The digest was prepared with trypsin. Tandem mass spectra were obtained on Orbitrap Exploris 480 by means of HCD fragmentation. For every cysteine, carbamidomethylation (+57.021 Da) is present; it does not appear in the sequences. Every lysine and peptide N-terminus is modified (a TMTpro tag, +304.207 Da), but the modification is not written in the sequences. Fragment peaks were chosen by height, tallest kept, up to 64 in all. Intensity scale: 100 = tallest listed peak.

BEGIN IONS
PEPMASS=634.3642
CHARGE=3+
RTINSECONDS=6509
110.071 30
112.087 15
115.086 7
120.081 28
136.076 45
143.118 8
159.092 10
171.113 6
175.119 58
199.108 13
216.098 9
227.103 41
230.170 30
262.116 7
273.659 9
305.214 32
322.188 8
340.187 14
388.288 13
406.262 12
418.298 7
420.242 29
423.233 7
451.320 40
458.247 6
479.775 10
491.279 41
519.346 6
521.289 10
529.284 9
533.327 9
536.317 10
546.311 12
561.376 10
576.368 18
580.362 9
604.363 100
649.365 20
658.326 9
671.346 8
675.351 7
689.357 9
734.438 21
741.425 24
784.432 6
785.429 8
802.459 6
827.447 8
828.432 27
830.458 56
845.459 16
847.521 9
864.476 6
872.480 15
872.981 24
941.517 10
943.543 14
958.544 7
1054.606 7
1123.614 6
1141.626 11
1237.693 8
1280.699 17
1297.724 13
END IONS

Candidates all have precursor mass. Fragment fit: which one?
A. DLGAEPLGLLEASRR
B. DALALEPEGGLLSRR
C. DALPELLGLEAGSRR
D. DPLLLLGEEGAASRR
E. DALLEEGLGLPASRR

C fits best.

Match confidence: 0.99
Marked peaks: 112.087 [immonium R-NH3] | 143.118 [LG-CO internal] | 171.113 [LG internal] | 175.119 [y1] | 199.108 [PE-CO internal] | 216.098 [AGS internal] | 227.103 [PE internal] | 273.659 [y5++] | 305.214 [tag ion] | 340.187 [LPE internal] | 420.242 [b1] | 423.233 [y8++] | 458.247 [y4-NH3] | 479.775 [y9++] | 491.279 [b2] | 529.284 [y5-NH3] | 536.317 [y10++] | 546.311 [y5] | 576.368 [a3] | 604.363 [b3] | 649.365 [y12++] | 658.326 [y6-NH3] | 675.351 [y6] | 741.425 [y14++] | 802.459 [a5] | 827.447 [y8-H2O] | 828.432 [y8-NH3] | 830.458 [b5] | 845.459 [y8] | 941.517 [y9-NH3] | 943.543 [b6] | 958.544 [y9] | 1054.606 [y10-NH3] | 1280.699 [y12-NH3] | 1297.724 [y12]